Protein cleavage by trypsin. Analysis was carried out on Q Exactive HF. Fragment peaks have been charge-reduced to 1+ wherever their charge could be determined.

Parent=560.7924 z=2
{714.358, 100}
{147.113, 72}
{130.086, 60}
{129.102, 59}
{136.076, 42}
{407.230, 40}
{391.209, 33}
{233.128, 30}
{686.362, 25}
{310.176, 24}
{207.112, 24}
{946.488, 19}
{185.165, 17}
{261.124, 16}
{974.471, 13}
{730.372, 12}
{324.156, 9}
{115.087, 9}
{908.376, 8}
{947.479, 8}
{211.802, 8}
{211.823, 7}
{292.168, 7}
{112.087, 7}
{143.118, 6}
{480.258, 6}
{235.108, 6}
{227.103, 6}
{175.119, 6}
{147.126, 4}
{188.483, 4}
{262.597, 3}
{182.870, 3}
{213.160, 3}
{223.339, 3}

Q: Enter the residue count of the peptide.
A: 9 amino acid residues.

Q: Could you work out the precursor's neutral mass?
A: Neutral mass = 2 × (m/z − 1.00728) = 1119.570 Da.

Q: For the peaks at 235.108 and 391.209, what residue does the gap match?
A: Difference 156.101, in line with arginine (R) (residue mass 156.101).

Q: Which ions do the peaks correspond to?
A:
ion	m/z
R-17 immonium	112.087
y1-18	129.102
y1-17	130.086
Y immonium	136.076
y1	147.113
a2	207.112
int PE	227.103
int PY-28	233.128
b2	235.108
int PY	261.124
y2-18	292.168
y2	310.176
int PPE	324.156
b3	391.209
y3	407.230
int RPPE	480.258
a6	686.362
b6	714.358
y6	730.372
b8	974.471

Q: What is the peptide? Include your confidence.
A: AYRPPEPYK [0.99]